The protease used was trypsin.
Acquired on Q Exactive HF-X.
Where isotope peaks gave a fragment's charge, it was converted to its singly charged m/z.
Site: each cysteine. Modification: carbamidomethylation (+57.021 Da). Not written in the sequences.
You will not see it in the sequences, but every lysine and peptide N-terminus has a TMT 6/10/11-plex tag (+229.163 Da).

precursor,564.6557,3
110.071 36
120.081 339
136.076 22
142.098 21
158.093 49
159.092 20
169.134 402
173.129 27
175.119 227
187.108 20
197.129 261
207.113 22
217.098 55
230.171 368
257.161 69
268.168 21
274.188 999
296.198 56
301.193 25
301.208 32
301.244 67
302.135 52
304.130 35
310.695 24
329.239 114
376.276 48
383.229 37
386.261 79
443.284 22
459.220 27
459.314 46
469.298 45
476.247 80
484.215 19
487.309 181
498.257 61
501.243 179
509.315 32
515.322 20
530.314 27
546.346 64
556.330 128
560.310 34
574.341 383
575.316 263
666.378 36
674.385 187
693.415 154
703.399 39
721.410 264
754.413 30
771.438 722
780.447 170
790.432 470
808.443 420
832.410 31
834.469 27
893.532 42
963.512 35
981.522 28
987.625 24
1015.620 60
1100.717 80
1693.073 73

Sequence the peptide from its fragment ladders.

Neutral precursor mass: 1690.945 Da, from m/z 564.6557 at charge 3+.

Take water plus a proton (19.018) as the start and read the y series from the C-terminus:
y1 175.119: +156.101 = R
y2 274.188: +99.069 = V
y4 476.247: +202.059 = a gap that may be A + M, or D + S (this step gives no order)
y5 575.316: +99.069 = V
y6 674.385: +99.069 = V
y7 771.438: +97.053 = P
From the last y ion up to MH+: 920.51 = a gap, left open

b series from the N-terminal end, starting value H+ (1.007):
b1 329.239: +328.232 = V with the terminal +229.16
b2 386.261: +57.022 = G
b3 487.309: +101.048 = T
b4 574.341: +87.032 = S
b5 721.410: +147.069 = F
b6 808.443: +87.033 = S

The complement of y 771.438 lies 113.08 from b 808.443: L/I

From these steps alone: VGTSFSLPVV{202.059}VR. Mass does not tell L from I, so L stands for either.

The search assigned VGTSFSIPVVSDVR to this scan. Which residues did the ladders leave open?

The gap of 202.059 is SD, calculated 202.059.
Calculated mass 1690.946 Da; observed 1690.945 Da.

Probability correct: 0.99
Marked peaks: immonium F 120.081; y1-NH3+ 158.093; internal PV-CO 169.134; y1+ 175.119; internal VS 187.108; internal PV 197.129; tag ion 230.171; y2-NH3+ 257.161; y2+ 274.188; internal PVV 296.198; a1+ 301.244; internal VSD 302.135; b1+ 329.239; internal PVVS 383.229; b2+ 386.261; y4-NH3+ 459.220; a3+ 459.314; b3-H2O+ 469.298; y4+ 476.247; b3+ 487.309; internal PVVSD 498.257; a4+ 546.346; b4-H2O+ 556.330; b4+ 574.341; y5+ 575.316; y6+ 674.385; a5+ 693.415; b5-H2O+ 703.399; b5+ 721.410; y7-NH3+ 754.413; y7+ 771.438; a6+ 780.447; b6-H2O+ 790.432; b6+ 808.443